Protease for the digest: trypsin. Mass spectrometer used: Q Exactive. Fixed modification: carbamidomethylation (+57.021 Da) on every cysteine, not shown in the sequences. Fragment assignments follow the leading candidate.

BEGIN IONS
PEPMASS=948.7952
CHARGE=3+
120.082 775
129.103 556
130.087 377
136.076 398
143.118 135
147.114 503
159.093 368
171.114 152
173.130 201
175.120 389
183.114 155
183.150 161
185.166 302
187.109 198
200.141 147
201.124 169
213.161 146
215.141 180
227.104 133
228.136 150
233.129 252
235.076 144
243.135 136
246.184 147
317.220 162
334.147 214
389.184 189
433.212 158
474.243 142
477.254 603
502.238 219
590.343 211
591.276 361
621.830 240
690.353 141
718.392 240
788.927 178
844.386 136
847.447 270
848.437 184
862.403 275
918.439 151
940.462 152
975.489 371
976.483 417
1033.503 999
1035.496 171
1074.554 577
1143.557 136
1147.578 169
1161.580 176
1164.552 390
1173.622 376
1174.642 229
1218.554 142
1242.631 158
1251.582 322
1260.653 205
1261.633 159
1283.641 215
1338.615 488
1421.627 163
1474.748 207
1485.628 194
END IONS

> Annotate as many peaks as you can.
147.114 y1 +K
246.184 y2 +V
317.220 y3 +A
477.254 y4 +C
590.343 y5 +I
718.392 y6 +Q
847.447 y7 +E
976.483 y8 +E
1033.503 y9 +G
1164.552 y10 +M
1251.582 y11 +S
1338.615 y12 +S
1485.628 y13 +M(+15.99)
171.114 b2 +LG
433.212 b4 +FD
862.403 b8
975.489 b9 +I
1074.554 b10 +V
1173.622 b11 +V
1260.653 b12 +S
129.103 y1-H2O
130.087 y1-NH3
844.386 b8-H2O
1242.631 b12-H2O
621.830 b12-H2O++
143.118 a2
185.166 IV-CO internal
187.109 VS internal
213.161 IV internal
235.076 M(+15.99)S internal
334.147 SVM(+15.99) internal
120.082 F immonium

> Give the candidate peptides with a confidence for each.
LGFDEGKDIVVSVM(+15.99)SSMGEEQICAVK
Certainty: almost certain
Competing matches: none

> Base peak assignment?
m/z: 1033.503 | Ion: y9 | Description: the last 9 residues (GEEQICAVK), charge 1+